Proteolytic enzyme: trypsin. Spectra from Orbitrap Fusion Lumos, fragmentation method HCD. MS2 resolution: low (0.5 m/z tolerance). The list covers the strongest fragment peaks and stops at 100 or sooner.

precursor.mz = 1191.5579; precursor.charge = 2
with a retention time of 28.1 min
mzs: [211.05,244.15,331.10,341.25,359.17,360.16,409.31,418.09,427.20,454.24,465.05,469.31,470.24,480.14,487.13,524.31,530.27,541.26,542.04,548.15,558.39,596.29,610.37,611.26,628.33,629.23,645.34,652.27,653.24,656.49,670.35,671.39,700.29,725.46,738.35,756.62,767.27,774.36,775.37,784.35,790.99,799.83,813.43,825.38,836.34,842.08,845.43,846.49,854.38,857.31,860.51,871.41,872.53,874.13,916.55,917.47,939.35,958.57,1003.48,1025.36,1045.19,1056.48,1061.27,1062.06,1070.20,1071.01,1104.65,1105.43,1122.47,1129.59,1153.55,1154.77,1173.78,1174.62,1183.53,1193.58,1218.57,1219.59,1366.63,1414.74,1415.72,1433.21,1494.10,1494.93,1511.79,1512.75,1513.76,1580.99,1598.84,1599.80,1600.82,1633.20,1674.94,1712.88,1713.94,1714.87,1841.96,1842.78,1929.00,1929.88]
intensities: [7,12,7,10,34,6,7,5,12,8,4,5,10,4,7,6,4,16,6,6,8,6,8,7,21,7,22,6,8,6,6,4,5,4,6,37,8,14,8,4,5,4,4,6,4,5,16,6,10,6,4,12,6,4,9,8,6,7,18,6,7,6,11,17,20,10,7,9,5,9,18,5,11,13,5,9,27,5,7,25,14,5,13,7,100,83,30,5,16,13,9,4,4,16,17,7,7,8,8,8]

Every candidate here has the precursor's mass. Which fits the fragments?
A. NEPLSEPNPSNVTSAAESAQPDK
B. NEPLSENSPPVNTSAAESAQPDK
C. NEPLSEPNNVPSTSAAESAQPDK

Candidate B.

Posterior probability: 99%
Explained peaks: y15 at 1511.79 | y15 isotope at 1512.75 | y15++ at 756.62 | y3 at 359.17 | y12 at 1218.57 | y14 at 1414.74 | y6 at 645.34 | y6-NH3 at 628.33 | y21++ at 1070.20 | y10 at 1003.48 | y17 isotope at 1713.94 | b5 at 541.26 | y17 at 1712.88 | y8 at 845.43 | y16 at 1598.84 | y14 isotope at 1415.72 | y7 at 774.36 | y16 isotope at 1599.80 | b2 at 244.15 | b8 at 871.41 | y21-H2O++ at 1061.27 | y4-NH3 at 470.24 | b3 or y3-H2O at 341.25 | b8-NH3 at 854.38 | y9 at 916.55 | y7 isotope at 775.37 | y19 at 1929.00 | b4 at 454.24 | b7-NH3 at 767.27 | b6-NH3 at 653.24 | y5 at 558.39 | y18 isotope at 1842.78 | y19 isotope at 1929.88 | y11 at 1104.65 | y18 at 1841.96 | y4 at 487.13 | y6-NH3 isotope at 629.23 | b6-H2O at 652.27 | y8 isotope at 846.49 | b8 isotope at 872.53 | b5-NH3 at 524.31 | b6 at 670.35 | y3 isotope at 360.16 | y4-H2O at 469.31 | y12 isotope at 1219.59 | y16++ at 799.83 | b7 at 784.35